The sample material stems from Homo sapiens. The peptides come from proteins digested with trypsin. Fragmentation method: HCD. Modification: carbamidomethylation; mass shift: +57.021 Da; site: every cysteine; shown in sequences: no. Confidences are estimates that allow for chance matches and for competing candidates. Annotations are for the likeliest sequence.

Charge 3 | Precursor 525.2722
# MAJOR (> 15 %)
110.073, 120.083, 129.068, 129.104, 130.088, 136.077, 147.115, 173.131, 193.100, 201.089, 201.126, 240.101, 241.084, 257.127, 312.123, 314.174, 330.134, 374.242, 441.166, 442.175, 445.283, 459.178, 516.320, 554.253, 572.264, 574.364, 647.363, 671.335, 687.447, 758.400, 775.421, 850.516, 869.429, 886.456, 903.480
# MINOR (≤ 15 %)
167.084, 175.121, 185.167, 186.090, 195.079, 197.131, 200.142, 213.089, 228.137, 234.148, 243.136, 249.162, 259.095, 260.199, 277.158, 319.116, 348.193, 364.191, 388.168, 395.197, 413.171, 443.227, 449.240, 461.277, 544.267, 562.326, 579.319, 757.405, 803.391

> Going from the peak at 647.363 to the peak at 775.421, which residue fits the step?
The difference is 128.058, which corresponds to glutamine (Q), residue mass 128.059.

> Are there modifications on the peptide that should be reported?
No.

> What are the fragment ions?
y1-H2O 129.104
y1-NH3 130.088
y1 147.115
int AN 186.090
int VQ-CO 200.142
int EA 201.089
int VQ 228.137
b2-H2O 241.084
int EL 243.136
int QQ 257.127
b2 259.095
y2 260.199
b3-H2O 312.123
int AEL 314.174
b3 330.134
y3 374.242
int QQM 388.168
b4-H2O 441.166
y4 445.283
b4 459.178
y5 516.320
a5 544.267
b5-H2O 554.253
b5 572.264
y6 647.363
b6 671.335
y7-NH3 758.400
y7 775.421
y8-NH3 886.456
y8 903.480

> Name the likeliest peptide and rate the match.
1. EEAELVQQMAANIK	99%